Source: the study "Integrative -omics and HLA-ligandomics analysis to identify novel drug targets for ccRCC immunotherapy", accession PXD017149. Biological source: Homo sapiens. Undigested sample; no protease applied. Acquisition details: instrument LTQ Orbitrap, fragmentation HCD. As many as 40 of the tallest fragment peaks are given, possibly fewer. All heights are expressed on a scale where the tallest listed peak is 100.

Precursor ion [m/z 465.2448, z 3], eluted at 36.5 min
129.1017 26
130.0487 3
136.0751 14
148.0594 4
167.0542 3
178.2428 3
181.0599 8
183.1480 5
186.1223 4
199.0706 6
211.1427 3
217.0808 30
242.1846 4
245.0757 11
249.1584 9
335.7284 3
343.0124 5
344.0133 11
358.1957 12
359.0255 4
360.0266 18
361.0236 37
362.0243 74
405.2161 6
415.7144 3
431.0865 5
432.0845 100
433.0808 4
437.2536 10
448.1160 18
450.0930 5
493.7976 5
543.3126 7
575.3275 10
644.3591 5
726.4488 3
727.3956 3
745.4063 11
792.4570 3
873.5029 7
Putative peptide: DEYLKTTGKPIE, 99%
PTMs: none | Molecular formula: C62H100N14O22 | Bonds covered: 8 of 11 | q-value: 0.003 | Protein: Annexin A6 (ANXA6, P08133) | Location: 216-227 | Taxon: Homo sapiens | Neutral mass: 1392.713 Da | Order taken from the database: D1-E2, G8-K9, P10-I11
Ions assigned: y1-H2O 130.05; imm(Y) 136.08; y1 148.06; a2 217.08; b2 245.08; y3 358.20; y8²⁺ 437.25; y9²⁺ 493.80; y5 543.31; y10²⁺ 575.33; y6 644.36; y7-H2O 727.40; y7 745.41; y8 873.50